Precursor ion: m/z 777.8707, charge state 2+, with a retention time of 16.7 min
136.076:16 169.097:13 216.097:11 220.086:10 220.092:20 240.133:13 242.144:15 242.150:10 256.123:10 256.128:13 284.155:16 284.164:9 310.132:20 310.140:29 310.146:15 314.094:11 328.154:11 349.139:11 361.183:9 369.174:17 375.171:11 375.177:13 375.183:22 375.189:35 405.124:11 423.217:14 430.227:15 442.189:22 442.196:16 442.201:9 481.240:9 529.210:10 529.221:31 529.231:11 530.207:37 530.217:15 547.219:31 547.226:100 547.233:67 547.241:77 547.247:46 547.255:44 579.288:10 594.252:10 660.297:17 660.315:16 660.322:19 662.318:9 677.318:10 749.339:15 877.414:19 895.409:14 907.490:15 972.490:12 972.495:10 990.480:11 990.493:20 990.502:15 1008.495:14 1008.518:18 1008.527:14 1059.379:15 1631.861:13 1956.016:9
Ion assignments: imm Y at 136.076, y2 at 220.092, b4 at 430.227, int PTEN at 442.189, y5-H2O at 529.221, y5-NH3 at 530.207, y5 at 547.233, y6 at 660.322, b7-H2O at 749.339, b8 at 895.409, b9-H2O at 990.493, b9 at 1008.495
Best hit: STLQSSYQIPTENS [good, 90%]
Theoretical neutral mass: 1553.7209 Da
Bonds covered: 4 of 13
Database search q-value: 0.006
From protein: Desmoglein-2 (DSG2, Q14126)
Species: Homo sapiens
Residues the ladder does not order: S1-Q4, S5-Q8, P10-E12, N13-S14

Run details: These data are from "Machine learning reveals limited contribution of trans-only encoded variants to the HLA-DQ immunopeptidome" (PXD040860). The origin of the sample is Homo sapiens. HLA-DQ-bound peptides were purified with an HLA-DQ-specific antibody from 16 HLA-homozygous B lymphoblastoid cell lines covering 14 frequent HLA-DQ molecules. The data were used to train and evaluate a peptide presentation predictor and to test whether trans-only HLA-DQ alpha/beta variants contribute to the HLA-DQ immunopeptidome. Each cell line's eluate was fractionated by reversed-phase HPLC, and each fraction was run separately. Sample conditions: run type: fraction series; strain: IHW09084; material: HLA-homozygous B lymphoblastoid cells; medium: RPMI with 15% fetal bovine serum and sodium pyruvate; extract: HLA-DQ-bound peptides (SPVL3 antibody affinity eluate); fraction: RP-HPLC fraction 19. These peptides were analyzed without prior protease digestion. These spectra were measured on TripleTOF 5600.